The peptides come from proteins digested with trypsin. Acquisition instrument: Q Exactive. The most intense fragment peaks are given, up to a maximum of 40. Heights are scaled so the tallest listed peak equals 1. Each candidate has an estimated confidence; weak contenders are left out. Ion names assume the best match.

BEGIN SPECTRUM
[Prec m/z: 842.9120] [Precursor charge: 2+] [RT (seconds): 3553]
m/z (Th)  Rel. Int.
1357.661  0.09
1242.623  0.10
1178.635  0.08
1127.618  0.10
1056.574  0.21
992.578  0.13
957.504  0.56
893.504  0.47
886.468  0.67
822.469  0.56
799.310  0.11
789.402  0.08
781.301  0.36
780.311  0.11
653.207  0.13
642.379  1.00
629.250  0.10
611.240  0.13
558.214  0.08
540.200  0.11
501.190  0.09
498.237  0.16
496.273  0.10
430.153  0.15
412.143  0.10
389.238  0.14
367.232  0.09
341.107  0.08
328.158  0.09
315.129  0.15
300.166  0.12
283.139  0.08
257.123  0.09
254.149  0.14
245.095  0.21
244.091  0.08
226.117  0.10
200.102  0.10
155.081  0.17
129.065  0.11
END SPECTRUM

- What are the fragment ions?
  m/z 389.24: y3
m/z 642.38: y6
m/z 886.47: y8
m/z 957.50: y9
m/z 1056.57: y10
m/z 1127.62: y11
m/z 1357.66: y13
m/z 129.07: b2
m/z 200.10: b3
m/z 257.12: b4
m/z 328.16: b5
m/z 558.21: b7
m/z 629.25: b8
m/z 822.47: y8-CH4SO
m/z 893.50: y9-CH4SO
m/z 992.58: y10-CH4SO
m/z 1178.64: y12-CH4SO
m/z 540.20: b7-H2O
m/z 611.24: b8-H2O
m/z 300.17: a5
m/z 155.08: internal-PG
m/z 244.09: internal-GAD
m/z 245.10: internal-PM[Oxidation]
m/z 254.15: internal-PGV
m/z 315.13: internal-AGAD
m/z 367.23: internal-PGVI
m/z 496.27: internal-PGVIE
m/z 498.24: internal-PM[Oxidation]PGV

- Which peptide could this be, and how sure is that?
  GAAGADDAVAPM[Oxidation]PGVIEK, confident, 99%

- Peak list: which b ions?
  b2, b3, b4, b5, b7 and b8.

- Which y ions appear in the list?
  y3, y6, y8, y9, y10, y11 and y13.